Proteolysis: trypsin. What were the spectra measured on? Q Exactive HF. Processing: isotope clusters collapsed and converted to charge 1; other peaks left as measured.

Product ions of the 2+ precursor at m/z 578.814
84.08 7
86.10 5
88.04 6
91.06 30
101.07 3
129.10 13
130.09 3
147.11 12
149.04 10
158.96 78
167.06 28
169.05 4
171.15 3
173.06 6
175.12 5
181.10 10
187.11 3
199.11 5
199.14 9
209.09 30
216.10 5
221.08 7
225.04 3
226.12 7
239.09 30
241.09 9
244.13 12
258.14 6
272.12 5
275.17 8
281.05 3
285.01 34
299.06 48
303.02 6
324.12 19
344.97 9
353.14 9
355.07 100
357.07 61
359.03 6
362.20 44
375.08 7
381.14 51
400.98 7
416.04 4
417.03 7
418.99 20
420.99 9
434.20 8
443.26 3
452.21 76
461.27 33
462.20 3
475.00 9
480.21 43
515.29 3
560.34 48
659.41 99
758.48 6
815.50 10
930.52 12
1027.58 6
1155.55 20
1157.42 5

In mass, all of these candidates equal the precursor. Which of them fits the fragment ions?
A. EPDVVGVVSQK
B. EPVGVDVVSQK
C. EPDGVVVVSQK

C, i.e. EPDGVVVVSQK.

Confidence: 99%
Peaks accounted for: 84.08 is K-NH3 immonium, 88.04 is D immonium, 101.07 is Q immonium, 129.10 is y1-H2O, 130.09 is y1-NH3, 147.11 is y1, 199.11 is a2, 209.09 is b2-H2O, 258.14 is y2-NH3, 272.12 is internal DGV, 275.17 is y2, 324.12 is b3-H2O, 362.20 is y3, 381.14 is b4-H2O, 443.26 is y4-H2O, 461.27 is y4, 480.21 is b5-H2O, 560.34 is y5, 659.41 is y6, 758.48 is y7, 815.50 is y8, 930.52 is y9, 1027.58 is y10